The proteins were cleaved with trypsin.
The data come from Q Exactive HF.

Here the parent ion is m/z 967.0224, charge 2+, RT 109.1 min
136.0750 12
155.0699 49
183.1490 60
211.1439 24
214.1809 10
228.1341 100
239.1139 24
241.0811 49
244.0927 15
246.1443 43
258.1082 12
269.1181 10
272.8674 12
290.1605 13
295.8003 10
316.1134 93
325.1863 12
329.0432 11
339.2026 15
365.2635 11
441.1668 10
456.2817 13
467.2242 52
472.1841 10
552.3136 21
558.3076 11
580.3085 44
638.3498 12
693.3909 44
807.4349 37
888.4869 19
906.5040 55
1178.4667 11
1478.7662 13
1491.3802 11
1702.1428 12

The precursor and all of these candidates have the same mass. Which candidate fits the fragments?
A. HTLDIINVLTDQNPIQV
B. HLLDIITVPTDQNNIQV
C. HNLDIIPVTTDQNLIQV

(A)
In terms of matched b and y ions, the counts are 8 for A, 1 for B and 1 for C.

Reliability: secure
What each peak is:
m/z 228.1341: y2-H2O
m/z 906.5040: b8
m/z 467.2242: b4
m/z 693.3909: b6
m/z 580.3085: b5
m/z 246.1443: y2
m/z 807.4349: b7
m/z 239.1139: b2
m/z 552.3136: b10-NH3(2+)
m/z 888.4869: b8-H2O
m/z 339.2026: int(PIQ)
m/z 456.2817: y4
m/z 325.1863: int(NPI)